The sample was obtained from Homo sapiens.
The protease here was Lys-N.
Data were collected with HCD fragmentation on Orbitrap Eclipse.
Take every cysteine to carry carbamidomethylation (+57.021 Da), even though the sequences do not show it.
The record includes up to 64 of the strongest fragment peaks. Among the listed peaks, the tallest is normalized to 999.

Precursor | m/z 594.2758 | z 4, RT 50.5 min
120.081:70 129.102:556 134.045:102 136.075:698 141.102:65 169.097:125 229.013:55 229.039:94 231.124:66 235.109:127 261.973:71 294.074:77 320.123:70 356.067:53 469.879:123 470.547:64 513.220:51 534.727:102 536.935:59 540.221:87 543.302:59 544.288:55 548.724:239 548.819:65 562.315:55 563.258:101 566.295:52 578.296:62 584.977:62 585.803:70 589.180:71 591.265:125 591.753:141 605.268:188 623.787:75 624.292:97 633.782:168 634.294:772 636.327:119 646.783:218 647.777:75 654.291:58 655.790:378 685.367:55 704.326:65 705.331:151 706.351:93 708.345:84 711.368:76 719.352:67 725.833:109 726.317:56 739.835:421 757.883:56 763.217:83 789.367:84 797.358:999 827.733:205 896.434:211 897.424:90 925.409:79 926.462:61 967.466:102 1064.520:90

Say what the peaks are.
134.045 → y1 +D
294.074 → y2 +C
563.258 → y4 +RL
634.294 → y5 +A
797.358 → y6 +Y
896.434 → y7 +V
967.466 → y8 +A
1064.520 → y9 +P
708.345 → y12 2+ +HLT
548.724 → b9 2+
605.268 → b10 2+ +L
655.790 → b11 2+ +T
704.326 → b12 2+ +P
469.879 → b12 3+
739.835 → b13 2+ +A
789.367 → b14 2+ +V
646.783 → b11-H2O 2+
897.424 → b16-H2O 2+
141.102 → internal-PA-CO
169.097 → internal-PA
235.109 → internal-YA
136.075 → immonium Y

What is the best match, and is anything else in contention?
1. KHNNCM(+15.99)ASHLTPAVYARLCD - confident, 99%